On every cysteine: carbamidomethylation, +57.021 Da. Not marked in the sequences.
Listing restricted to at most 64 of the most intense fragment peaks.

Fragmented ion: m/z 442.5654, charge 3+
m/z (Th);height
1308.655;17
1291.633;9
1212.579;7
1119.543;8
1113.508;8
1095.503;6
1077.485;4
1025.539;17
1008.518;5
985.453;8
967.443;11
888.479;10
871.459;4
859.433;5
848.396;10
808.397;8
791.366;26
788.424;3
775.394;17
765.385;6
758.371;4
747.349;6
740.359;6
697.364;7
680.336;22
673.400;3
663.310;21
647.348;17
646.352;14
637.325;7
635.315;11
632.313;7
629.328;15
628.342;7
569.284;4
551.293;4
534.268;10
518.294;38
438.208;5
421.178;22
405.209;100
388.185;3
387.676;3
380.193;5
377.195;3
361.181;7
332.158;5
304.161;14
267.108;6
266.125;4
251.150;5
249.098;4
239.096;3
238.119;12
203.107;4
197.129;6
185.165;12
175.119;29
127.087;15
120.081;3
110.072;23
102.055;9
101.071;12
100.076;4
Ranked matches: {"K[+43.0058]EHLEQITER": 0.75, "[+43.0058]-KEHLEQITER": 0.15}
Neutral mass: 1324.674 Da
Ions assigned (first sequence):
m/z 175.119: y_1
m/z 304.161: y_2
m/z 405.209: y_3
m/z 203.107: y_3^2
m/z 518.294: y_4
m/z 646.352: y_5
m/z 775.394: y_6
m/z 888.479: y_7
m/z 1025.539: y_8
m/z 438.208: b_3
m/z 551.293: b_4
m/z 680.336: b_5
m/z 808.397: b_6
m/z 388.185: y_3-17
m/z 628.342: y_5-18
m/z 629.328: y_5-17
m/z 758.371: y_6-17
m/z 871.459: y_7-17
m/z 1008.518: y_8-17
m/z 569.284: y_9-17^2
m/z 421.178: b_3-17
m/z 534.268: b_4-17
m/z 663.310: b_5-17
m/z 332.158: b_5-17^2
m/z 791.366: b_6-17
m/z 249.098: int. EH-18
m/z 251.150: int. HL
m/z 267.108: int. EH
m/z 380.193: int. EHL
m/z 101.071: Q immonium
m/z 102.055: E immonium
m/z 110.072: H immonium

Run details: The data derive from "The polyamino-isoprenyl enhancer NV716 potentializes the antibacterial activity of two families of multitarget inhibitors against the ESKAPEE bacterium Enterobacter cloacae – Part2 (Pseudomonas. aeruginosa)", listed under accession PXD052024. Taxonomy: Pseudomonas aeruginosa BWHPSA046. Sample conditions: strain: PAO1; material: total cell lysate; extract: streptavidin enrichment of desthiobiotin-clicked proteins. Digested with trypsin. Source instrument: Q Exactive Plus. Peaks come from MaxQuant's processed lists, in which most multiply charged fragments are given as 1+.